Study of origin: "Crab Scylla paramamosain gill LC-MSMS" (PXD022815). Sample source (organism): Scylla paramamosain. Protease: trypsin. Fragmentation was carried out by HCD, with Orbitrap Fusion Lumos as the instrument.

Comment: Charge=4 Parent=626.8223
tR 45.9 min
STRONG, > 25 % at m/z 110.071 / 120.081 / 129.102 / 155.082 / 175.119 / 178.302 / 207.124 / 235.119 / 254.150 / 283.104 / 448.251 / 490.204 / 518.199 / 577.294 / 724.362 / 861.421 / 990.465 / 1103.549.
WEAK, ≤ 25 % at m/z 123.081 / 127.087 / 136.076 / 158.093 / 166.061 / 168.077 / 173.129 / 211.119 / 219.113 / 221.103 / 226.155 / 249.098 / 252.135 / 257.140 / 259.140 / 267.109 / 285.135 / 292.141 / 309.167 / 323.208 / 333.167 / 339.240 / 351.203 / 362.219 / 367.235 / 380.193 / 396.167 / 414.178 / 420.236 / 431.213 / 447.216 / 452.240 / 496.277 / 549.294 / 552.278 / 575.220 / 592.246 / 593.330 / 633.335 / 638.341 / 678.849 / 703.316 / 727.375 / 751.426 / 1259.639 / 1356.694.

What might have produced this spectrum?
QGDPHGKFALPPGVLEHFETATR - confident, 99%

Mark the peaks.
* 110.071 = imm(H)
* 120.081 = imm(F)
* 127.087 = int PG-CO
* 155.082 = int PG
* 158.093 = a2
* 168.077 = b2-H2O
* 175.119 = y1
* 207.124 = int PH-CO
* 219.113 = int FA
* 235.119 = int PH
* 249.098 = int EH-H2O
* 252.135 = int PPG
* 254.150 = int PGV
* 257.140 = int HF-CO
* 259.140 = y2-NH3
* 267.109 = int EH
* 283.104 = b3-H2O
* 285.135 = int HF
* 292.141 = int PHG
* 351.203 = int PPGV
* 367.235 = int PGVL
* 380.193 = int LEH
* 396.167 = int EHF-H2O
* 414.178 = int EHF
* 420.236 = int PHGK
* 431.213 = y7++
* 448.251 = y4
* 496.277 = int PGVLE
* 518.199 = b5-NH3
* 552.278 = y9++
* 575.220 = b6-NH3
* 577.294 = y5
* 592.246 = b6
* 593.330 = int PPGVLE
* 633.335 = int PGVLEH
* 638.341 = int PHGKFA
* 678.849 = y12++
* 703.316 = b7-NH3
* 724.362 = y6
* 727.375 = y13++
* 861.421 = y7
* 990.465 = y8
* 1103.549 = y9
* 1259.639 = y11
* 1356.694 = y12

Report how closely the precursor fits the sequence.
The calculated value is m/z 626.8225, and the resulting error is -0.3 ppm.

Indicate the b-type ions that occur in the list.
b6.

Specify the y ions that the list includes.
y1, y4, y5, y6, y7, y8, y9, y11, y12 and y13.

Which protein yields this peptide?
Tyrosinase copper-binding domain-containing protein (O3P69_015331, A0AAW0T4M2), residues 407 to 429; the same sequence is also encoded elsewhere (other genes: 5).